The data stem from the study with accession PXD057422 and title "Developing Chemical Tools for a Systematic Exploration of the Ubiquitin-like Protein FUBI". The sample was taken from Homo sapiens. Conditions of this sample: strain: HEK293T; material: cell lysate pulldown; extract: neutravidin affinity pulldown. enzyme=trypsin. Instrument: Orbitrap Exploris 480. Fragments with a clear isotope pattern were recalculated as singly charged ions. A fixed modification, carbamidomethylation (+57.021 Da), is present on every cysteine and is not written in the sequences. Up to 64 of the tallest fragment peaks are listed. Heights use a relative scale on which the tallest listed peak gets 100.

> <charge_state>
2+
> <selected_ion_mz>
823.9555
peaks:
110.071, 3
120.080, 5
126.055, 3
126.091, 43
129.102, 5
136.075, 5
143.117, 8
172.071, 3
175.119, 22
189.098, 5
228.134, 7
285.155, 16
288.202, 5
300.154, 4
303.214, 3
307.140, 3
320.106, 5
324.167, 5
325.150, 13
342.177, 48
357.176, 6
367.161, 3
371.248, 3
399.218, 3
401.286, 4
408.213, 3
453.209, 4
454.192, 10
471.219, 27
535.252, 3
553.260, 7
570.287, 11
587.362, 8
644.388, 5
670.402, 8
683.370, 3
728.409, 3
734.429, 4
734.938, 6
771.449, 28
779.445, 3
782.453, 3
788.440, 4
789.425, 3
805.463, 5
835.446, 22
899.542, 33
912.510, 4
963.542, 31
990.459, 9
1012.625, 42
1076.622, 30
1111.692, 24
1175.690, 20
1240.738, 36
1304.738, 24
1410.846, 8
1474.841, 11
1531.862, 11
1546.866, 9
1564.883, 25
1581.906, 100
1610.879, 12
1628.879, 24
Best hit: NGK(ac)EVLKTM(ox)WLLR at M+1 - almost certain
PTMs: acetylation on K3 and oxidation on M9
Elemental formula: C74H124N20O20S
Calculated monoisotopic mass: 1644.9021 Da
Matched intensity: 65%
Backbone bonds with an ion: 12 of 12
Order not shown by the fragments: none
Fragment assignments:
175.119 y1 +R
288.202 y2 +L
401.286 y3 +L
587.362 y4 +W
835.446 y6 +TM(ox)
963.542 y7 +K
1076.622 y8 +L
1175.690 y9 +V
1304.738 y10 +E
1474.841 y11 +K(ac)
1531.862 y12 +G
172.071 b2 +NG
342.177 b3 +K(ac)
471.219 b4 +E
570.287 b5 +V
683.370 b6 +L
912.510 b8 +KT
670.402 y5-CH4SO
771.449 y6-CH4SO
899.542 y7-CH4SO
1012.625 y8-CH4SO
1111.692 y9-CH4SO
1240.738 y10-CH4SO
1410.846 y11-CH4SO
324.167 b3-H2O
325.150 b3-NH3
453.209 b4-H2O
454.192 b4-NH3
553.260 b5-NH3
357.176 internal GK(ac)E
126.091 Imm-K(ac)-NH3
143.117 Imm-K(ac)